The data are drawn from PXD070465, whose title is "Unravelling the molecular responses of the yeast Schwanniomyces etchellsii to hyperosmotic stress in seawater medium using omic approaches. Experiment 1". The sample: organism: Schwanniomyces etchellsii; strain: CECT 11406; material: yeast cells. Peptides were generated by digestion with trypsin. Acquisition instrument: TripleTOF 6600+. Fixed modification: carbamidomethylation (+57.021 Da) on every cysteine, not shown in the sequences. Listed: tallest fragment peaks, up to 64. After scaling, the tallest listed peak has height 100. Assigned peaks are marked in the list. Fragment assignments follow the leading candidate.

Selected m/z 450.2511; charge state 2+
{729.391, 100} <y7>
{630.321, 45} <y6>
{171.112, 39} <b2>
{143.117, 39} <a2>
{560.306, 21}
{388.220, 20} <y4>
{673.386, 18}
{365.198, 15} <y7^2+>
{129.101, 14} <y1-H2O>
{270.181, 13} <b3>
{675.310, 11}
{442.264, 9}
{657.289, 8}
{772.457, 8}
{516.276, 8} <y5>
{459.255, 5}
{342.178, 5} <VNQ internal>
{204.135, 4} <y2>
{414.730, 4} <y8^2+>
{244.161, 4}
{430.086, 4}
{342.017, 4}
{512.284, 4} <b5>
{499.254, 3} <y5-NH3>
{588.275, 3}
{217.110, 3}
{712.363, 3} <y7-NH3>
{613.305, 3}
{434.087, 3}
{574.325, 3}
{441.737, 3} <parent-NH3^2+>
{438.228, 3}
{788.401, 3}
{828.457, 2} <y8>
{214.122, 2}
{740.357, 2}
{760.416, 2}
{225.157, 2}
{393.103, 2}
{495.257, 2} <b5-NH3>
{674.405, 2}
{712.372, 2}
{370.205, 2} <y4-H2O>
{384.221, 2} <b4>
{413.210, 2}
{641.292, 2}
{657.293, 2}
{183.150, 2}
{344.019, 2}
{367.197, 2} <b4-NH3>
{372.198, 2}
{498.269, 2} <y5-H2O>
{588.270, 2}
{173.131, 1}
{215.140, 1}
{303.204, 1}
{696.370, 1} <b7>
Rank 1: AVVNQPSGK, 99%
Mods: none
Chemical formula: C38H66N12O13
Calculated monoisotopic mass: 898.4872 Da
Precursor error: +0.5 ppm
Share of listed intensity explained: 70%
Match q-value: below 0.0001
Neutral mass: 898.488 Da
Likely also present: SRQESSITTNPK (3+), giving b3 372.198, y4 459.255, y5 560.306, b5 588.275, y6 673.386, b6 675.310, y7 760.416